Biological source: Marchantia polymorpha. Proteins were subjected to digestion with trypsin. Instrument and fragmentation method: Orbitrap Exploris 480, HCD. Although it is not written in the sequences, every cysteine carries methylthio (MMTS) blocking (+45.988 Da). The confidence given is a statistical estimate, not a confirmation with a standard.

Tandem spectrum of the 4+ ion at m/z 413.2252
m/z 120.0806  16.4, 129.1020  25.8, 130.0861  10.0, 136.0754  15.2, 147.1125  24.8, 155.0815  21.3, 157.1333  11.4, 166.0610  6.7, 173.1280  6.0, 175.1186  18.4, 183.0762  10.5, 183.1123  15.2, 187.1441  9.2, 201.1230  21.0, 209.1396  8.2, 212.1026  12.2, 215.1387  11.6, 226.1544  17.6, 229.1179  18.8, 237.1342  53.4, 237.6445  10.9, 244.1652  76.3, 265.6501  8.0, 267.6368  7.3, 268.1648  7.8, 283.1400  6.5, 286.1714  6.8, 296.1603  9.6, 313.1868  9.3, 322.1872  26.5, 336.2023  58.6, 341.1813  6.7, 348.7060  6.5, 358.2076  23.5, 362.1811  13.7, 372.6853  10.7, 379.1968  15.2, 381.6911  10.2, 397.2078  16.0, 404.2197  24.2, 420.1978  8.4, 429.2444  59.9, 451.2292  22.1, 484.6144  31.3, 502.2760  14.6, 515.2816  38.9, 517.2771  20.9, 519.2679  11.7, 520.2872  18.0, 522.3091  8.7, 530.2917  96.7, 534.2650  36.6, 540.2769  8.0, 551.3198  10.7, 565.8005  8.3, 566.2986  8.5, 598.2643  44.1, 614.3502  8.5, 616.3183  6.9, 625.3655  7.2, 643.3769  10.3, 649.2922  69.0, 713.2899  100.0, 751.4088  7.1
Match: VHVPSPPNAHVPSSPK
Posterior probability: 0.99
Bonds covered: 9 of 15
Organism: Marchantia polymorpha
Precursor neutral mass: 1648.872 Da
Residues the ladder does not order: V1-H2, P4-S5, P7-A9, P12-S14
Identified fragments:
y2 244.1652
b3 336.2023
b2 237.1342
y5 515.2816
y1-H2O 129.1020
y1 147.1125
y10++ 517.2771
b5 520.2872
y2-H2O 226.1544
int(PSPP) 379.1968
b5-H2O 502.2760
int(PNAHV) 519.2679
y1-NH3 130.0861
y3-H2O 313.1868
y6 614.3502
y11++ isotope 566.2986
int(PNAH) 420.1978
y11++ 565.8005
a2 209.1396
y7 751.4088
int(PPNAHV) 616.3183
int(PNA) 283.1400